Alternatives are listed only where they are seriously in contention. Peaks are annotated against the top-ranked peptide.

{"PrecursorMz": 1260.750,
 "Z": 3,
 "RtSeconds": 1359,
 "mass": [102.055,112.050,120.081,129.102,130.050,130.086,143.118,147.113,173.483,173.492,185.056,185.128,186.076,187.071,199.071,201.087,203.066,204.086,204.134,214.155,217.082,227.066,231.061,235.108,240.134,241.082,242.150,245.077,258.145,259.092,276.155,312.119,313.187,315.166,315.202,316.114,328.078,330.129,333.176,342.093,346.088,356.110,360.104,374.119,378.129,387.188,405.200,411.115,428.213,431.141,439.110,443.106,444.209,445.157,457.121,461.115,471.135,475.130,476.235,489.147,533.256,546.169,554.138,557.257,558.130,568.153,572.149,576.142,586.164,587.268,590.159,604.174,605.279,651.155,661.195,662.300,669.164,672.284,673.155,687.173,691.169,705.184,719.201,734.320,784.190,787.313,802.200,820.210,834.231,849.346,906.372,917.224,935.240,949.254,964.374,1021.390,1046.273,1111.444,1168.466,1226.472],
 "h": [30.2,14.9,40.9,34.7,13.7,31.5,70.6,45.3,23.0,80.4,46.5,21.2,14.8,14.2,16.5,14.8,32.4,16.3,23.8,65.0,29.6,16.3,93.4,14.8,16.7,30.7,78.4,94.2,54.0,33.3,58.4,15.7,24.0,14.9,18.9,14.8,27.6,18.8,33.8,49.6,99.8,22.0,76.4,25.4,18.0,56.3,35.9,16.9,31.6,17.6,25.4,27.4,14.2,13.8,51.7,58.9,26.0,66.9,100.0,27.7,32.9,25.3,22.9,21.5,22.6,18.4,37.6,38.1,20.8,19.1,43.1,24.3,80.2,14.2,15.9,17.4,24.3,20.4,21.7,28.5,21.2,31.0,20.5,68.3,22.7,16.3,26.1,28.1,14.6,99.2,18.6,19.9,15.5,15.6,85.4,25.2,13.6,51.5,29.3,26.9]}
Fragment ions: immonium E 102.055; immonium F 120.081; y1-H2O 129.102; y1-NH3 130.086; a1 143.118; y1 147.113; a2 214.155; b2 242.150; y2-H2O 258.145; y2 276.155; EEA-H2O internal 312.119; b3 313.187; ADE internal 316.114; EEA internal 330.129; DED-H2O internal 342.093; DDD internal 346.088; DEE-H2O internal 356.110; DED internal 360.104; DEE internal 374.119; DDF internal 378.129; y3-H2O 387.188; y3 405.200; b4 428.213; ADED internal 431.141; DEEA internal 445.157; DDDD internal 461.115; DEDD internal 475.130; y4 476.235; DDEE internal 489.147; b5 557.257; y5-H2O 587.268; y5 605.279; b6 672.284; y6 734.320; b7 787.313; y7 849.346; y8 964.374; y9 1111.444; y10 1226.472
Sequences that fit:
1. (cam)-LAADEDDDDDDEEDDDEDDDDDDFDDEEAEEK [favoured]
Observed mass: 3779.228 Da

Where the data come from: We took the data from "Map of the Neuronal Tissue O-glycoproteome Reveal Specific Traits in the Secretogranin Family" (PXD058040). Sample source (organism): Homo sapiens. Experimental condition: strain: SH-SY5Y; material: conditioned culture medium (secretome); genotype: wild type; medium: serum-free RPMI. Proteolysis: trypsin. Fragment spectra were generated by HCD and measured on Orbitrap Fusion.